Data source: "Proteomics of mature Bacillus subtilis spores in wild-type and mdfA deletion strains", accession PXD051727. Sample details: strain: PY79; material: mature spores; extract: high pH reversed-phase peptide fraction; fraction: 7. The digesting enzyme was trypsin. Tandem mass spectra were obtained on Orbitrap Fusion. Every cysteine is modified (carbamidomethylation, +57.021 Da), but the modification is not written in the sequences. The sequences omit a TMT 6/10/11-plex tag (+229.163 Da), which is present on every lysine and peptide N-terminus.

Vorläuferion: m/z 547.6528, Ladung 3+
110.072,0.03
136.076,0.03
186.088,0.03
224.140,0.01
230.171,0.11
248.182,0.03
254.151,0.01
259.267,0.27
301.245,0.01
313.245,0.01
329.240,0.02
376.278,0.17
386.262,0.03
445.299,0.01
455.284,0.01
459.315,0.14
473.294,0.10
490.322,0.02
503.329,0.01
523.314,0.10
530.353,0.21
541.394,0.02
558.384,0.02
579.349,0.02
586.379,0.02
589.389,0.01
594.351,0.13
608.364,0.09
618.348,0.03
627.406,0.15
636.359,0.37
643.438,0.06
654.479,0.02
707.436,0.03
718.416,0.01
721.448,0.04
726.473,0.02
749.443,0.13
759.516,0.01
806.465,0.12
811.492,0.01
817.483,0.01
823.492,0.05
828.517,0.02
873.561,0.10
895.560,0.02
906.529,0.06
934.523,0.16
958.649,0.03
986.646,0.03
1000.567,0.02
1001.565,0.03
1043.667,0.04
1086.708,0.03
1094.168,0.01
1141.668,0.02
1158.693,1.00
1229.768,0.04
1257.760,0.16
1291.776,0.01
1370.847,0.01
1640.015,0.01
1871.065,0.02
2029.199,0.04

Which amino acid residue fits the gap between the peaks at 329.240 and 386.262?
The observed gap, 57.022, agrees with the residue mass of glycine (G), 57.021.

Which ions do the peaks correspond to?
m/z 136.076: Imm-Y
m/z 230.171: cleaved tag
m/z 301.245: a1
m/z 329.240: b1
m/z 376.278: y1
m/z 386.262: b2
m/z 445.299: a3
m/z 455.284: b3-H2O
m/z 459.315: y2-CH4SO
m/z 473.294: b3
m/z 523.314: y2
m/z 530.353: y3-CH4SO
m/z 594.351: y3
m/z 608.364: a4
m/z 618.348: b4-H2O
m/z 636.359: b4
m/z 643.438: y4-CH4SO
m/z 707.436: y4
m/z 721.448: a5
m/z 749.443: b5
m/z 806.465: b6
m/z 828.517: y6-CH4SO
m/z 906.529: a7
m/z 934.523: b7

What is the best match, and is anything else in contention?
VGSYIGQLAM[+15.9949]K
Probability correct: 0.99